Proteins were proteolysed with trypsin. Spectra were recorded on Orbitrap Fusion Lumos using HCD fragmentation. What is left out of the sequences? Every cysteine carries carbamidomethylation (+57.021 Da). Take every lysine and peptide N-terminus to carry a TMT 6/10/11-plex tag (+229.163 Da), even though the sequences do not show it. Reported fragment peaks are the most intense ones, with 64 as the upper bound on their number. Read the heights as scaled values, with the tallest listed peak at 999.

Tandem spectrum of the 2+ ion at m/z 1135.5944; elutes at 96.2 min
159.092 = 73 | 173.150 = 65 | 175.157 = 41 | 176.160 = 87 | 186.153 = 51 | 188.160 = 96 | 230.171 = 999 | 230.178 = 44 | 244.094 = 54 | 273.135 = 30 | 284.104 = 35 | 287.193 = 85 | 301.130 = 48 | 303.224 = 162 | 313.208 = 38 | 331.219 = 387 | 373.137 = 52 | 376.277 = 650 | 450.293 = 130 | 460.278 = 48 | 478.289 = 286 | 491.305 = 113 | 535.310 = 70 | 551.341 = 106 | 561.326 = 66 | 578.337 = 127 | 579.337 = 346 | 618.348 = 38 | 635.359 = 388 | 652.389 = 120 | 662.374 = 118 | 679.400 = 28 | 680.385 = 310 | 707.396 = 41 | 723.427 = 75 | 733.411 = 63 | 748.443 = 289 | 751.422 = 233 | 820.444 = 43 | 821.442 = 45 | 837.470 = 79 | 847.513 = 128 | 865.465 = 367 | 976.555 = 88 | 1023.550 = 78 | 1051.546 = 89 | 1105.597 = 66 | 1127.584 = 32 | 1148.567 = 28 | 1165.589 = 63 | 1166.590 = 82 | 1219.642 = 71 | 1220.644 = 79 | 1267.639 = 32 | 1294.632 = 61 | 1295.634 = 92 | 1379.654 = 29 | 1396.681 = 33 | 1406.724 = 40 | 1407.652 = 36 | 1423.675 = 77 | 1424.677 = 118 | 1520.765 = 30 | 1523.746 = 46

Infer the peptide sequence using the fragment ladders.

The precursor ion at m/z 1135.5944 carries charge 2+, so its neutral mass is 2269.174 Da.

y ladder, read from the C-terminal end, beginning with water plus a proton (19.018):
y1 376.277: +357.259 = K(+229.16)
y2 491.305: +115.028 = D
y3 578.337: +87.032 = S
y4 635.359: +57.022 = G
y5 748.443: +113.084 = L/I
y6 847.513: +99.070 = V
y7 976.555: +129.042 = E
y8 1105.597: +129.042 = E
y9 1219.642: +114.045 = N
What is left from the last y ion to MH+: 1050.54 = a gap (residues unknown)

Beginning at a proton (1.007), read the b ions from the N-terminus:
b1 331.219: +330.212 = T with the terminal +229.16
b2 478.289: +147.070 = F
b3 579.337: +101.048 = T
b4 680.385: +101.048 = T
b5 751.422: +71.037 = A
b6 865.465: +114.043 = N
b7 1051.546: +186.081 = W
b8 1165.589: +114.043 = N
b9 1294.632: +129.043 = E
b10 1423.675: +129.043 = E

Spectrum assigned to TFTTANWNEEVLGSDK (calc. 2269.163 Da). Telling L from I takes more than these masses.

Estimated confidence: secure, 99%
Labelled peaks: 159.092 (immonium W), 230.171 (whole tag), 244.094 (NE internal), 273.135 (NW-CO internal), 301.130 (NW internal), 303.224 (a1), 331.219 (b1), 373.137 (NEE internal), 376.277 (y1), 450.293 (a2), 460.278 (b2-H2O), 478.289 (b2), 491.305 (y2), 551.341 (a3), 561.326 (b3-H2O), 578.337 (y3), 579.337 (b3), 635.359 (y4), 652.389 (a4), 662.374 (b4-H2O), 680.385 (b4), 723.427 (a5), 733.411 (b5-H2O), 748.443 (y5), 751.422 (b5), 837.470 (a6), 847.513 (y6), 865.465 (b6), 976.555 (y7), 1023.550 (a7), 1051.546 (b7), 1105.597 (y8), 1148.567 (b8-NH3), 1165.589 (b8), 1166.590 (b8 13C), 1219.642 (y9), 1220.644 (y9 13C), 1294.632 (b9), 1295.634 (b9 13C), 1423.675 (b10), 1424.677 (b10 13C)